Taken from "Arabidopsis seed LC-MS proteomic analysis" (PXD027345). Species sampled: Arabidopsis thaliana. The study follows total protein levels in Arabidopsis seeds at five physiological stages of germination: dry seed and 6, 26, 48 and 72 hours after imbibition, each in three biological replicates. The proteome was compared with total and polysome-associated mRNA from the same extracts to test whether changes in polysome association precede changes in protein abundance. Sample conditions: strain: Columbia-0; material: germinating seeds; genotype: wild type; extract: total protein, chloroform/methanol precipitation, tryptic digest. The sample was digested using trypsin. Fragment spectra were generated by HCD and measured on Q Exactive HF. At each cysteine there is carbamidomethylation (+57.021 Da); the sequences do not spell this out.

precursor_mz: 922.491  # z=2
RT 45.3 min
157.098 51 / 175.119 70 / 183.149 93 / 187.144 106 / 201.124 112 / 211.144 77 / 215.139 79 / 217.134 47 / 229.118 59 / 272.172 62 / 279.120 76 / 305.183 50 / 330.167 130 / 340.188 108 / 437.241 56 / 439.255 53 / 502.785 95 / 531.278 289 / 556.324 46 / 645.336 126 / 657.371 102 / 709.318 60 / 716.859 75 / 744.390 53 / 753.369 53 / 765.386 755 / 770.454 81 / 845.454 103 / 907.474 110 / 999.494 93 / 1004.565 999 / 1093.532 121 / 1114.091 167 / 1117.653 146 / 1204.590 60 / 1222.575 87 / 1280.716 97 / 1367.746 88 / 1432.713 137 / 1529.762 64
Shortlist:
- TLDFSYLPHLTGNIPR | confident
PTMs: none
Molecular formula: C85H130N22O24
Bonds covered: 11 of 15
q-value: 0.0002
Precursor neutral mass: 1842.967 Da
Residues the ladder does not order: T1-L2, P8-H9, G12-I14
What each peak is: 175.119 y(1), 183.149 internal LP-CO, 187.144 a(2), 201.124 internal LD-CO, 211.144 internal LP, 215.139 b(2), 229.118 internal LD, 272.172 y(2), 330.167 b(3), 502.785 y(9)^2+, 556.324 y(5), 657.371 y(6), 709.318 b(6)-H2O, 770.454 y(7), 1004.565 y(9), 1117.653 y(10), 1280.716 y(11), 1367.746 y(12)